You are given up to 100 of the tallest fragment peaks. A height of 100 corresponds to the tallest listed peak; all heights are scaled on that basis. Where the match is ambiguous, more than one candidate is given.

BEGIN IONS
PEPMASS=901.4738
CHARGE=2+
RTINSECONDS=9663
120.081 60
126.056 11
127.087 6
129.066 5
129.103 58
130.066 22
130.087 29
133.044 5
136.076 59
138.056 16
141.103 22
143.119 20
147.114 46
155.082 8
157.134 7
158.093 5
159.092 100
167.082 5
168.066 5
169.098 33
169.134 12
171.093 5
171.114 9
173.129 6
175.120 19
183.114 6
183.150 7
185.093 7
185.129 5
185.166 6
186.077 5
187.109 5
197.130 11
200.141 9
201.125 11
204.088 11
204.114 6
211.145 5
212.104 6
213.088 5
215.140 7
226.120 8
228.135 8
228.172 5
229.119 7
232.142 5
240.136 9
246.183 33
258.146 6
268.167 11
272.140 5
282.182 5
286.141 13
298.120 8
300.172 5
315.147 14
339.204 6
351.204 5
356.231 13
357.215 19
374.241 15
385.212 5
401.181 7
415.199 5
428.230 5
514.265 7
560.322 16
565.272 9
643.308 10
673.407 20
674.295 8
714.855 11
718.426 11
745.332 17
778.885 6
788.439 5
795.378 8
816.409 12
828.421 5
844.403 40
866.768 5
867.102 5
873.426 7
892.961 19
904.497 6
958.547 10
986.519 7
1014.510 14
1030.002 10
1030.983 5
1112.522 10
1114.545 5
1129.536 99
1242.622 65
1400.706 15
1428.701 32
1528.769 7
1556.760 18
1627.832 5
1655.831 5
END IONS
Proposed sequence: RDEIC(+57.02)AVGLDLWQVK
Reliability: very high, 99%
Mods: carbamidomethylation on C5
Formula: C79H128N22O24S
Calculated monoisotopic mass: 1800.9193 Da
Cleavages seen: 12 of 14
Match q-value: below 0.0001
Source protein: Calreticulin (crt, Q7Z1E6)
Organism: Bombyx mori
Precursor neutral mass: 1800.933 Da
Residues whose order the peaks leave open: R1-D2, G8-L9
Annotated peaks: y1-H2O+ 129.10, y1-NH3+ 130.09, imm. C(cam) 133.04, internal-AV-CO 143.12, y1+ 147.11, imm. W 159.09, internal-AV 171.11, internal-QV-CO 200.14, internal-LD-CO 201.13, internal-QV 228.14, y2-H2O+ 228.17, internal-LD 229.12, y2+ 246.18, b2+ 272.14, internal-GLD 286.14, internal-LW 300.17, internal-WQ 315.15, y3-H2O+ 356.23, y3-NH3+ 357.22, y3+ 374.24, internal-VGLD 385.21, b3+ 401.18, internal-DLW 415.20, internal-LWQ 428.23, b4+ 514.27, y4+ 560.32, b10++ 565.27, y5+ 673.41, b5+ 674.30, b12++ 714.86, b6+ 745.33, b13++ 778.89, y6+ 788.44, a7+ 816.41, b14++ 828.42, b7+ 844.40, parent-NH3++ 892.96, y8+ 958.55, a9+ 986.52, b9+ 1014.51, b10+ 1129.54, b11+ 1242.62, a12+ 1400.71, b12+ 1428.70, a13+ 1528.77, b13+ 1556.76, y14-H2O+ 1627.83, b14+ 1655.83

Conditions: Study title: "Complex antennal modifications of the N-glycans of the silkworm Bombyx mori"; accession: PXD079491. The sample under study is from Bombyx mori. Experimental condition: extract: HILIC glycopeptide enrichment, trypsin in-solution digest. Digestion was done with trypsin. Tandem mass spectra were obtained on Q Exactive HF by means of HCD fragmentation.